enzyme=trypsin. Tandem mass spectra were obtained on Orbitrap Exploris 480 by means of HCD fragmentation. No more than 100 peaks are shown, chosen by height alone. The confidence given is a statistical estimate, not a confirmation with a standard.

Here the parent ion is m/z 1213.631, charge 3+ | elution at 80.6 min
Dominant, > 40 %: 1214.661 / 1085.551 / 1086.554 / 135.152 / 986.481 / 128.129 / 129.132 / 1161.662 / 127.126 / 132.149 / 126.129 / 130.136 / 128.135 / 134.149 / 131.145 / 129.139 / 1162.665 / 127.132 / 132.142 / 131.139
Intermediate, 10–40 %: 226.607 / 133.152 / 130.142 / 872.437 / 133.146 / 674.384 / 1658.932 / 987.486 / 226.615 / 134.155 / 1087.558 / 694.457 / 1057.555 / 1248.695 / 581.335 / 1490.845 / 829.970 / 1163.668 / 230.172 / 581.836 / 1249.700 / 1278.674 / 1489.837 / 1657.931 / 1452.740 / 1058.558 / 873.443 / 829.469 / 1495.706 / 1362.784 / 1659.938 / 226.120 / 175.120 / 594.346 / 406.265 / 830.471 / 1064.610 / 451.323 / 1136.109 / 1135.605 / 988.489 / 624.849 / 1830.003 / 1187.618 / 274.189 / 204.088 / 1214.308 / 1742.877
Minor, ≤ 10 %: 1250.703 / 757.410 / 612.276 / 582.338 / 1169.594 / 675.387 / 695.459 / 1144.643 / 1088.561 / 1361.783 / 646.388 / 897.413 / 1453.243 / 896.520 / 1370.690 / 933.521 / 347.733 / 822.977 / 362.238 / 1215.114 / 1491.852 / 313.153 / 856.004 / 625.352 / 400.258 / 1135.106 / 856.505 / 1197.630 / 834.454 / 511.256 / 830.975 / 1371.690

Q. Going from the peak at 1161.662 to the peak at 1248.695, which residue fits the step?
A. Difference 87.033, in line with serine (S) (residue mass 87.032).

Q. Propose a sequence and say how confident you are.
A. [TMTpro]-TSTYDNVPTSPQSQGNPAGALSPPASDSK[TMTpro]R [0.99]

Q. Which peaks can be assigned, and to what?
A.
* 126.13 = reporter
* 127.13 = reporter
* 127.13 = reporter
* 128.13 = reporter
* 128.14 = reporter
* 129.13 = reporter
* 129.14 = reporter
* 130.14 = reporter
* 130.14 = reporter
* 131.14 = reporter
* 131.15 = reporter
* 132.14 = reporter
* 132.15 = reporter
* 133.15 = reporter
* 133.15 = reporter
* 134.15 = reporter
* 134.16 = reporter
* 135.15 = reporter
* 175.12 = y1+
* 226.12 = internal-PQ
* 313.15 = internal-SPQ
* 347.73 = y3++
* 406.27 = b1+
* 511.26 = internal-PTSPQ
* 581.34 = y8++
* 581.84 = y8++ isotope
* 582.34 = y8++ 2nd isotope
* 594.35 = b3+
* 612.28 = internal-PQSQGN
* 624.85 = y9++
* 625.35 = y9++ isotope
* 694.46 = y3+
* 695.46 = y3+ isotope
* 757.41 = b4+
* 829.47 = y14++
* 829.97 = y14++ isotope
* 830.47 = y14++ 2nd isotope
* 830.98 = y14++ 3rd isotope
* 872.44 = b5+
* 873.44 = b5+ isotope
* 896.52 = y5+
* 986.48 = b6+
* 987.49 = b6+ isotope
* 988.49 = b6+ 2nd isotope
* 1057.56 = a7+
* 1058.56 = a7+ isotope
* 1064.61 = y7+
* 1085.55 = b7+
* 1086.55 = b7+ isotope
* 1087.56 = b7+ 2nd isotope
* 1088.56 = b7+ 3rd isotope
* 1135.11 = y20++
* 1135.61 = y20++ isotope
* 1136.11 = y20++ 2nd isotope
* 1144.64 = y8-NH3+
* 1161.66 = y8+
* 1162.67 = y8+ isotope
* 1163.67 = y8+ 2nd isotope
* 1248.70 = y9+
* 1249.70 = y9+ isotope
* 1250.70 = y9+ 2nd isotope
* 1361.78 = y10+
* 1370.69 = b10+
* 1371.69 = b10+ isotope
* 1489.84 = y12+
* 1490.85 = y12+ isotope
* 1491.85 = y12+ 2nd isotope
* 1657.93 = y14+
* 1658.93 = y14+ isotope
* 1659.94 = y14+ 2nd isotope

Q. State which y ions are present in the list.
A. y1, y3, y5, y7, y8, y9, y10, y12, y14 and y20.

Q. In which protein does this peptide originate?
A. Rho GTPase-activating protein 25 (Arhgap25, Q8BYW1), residues 500 to 529.

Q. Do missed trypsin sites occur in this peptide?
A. 1: after K29.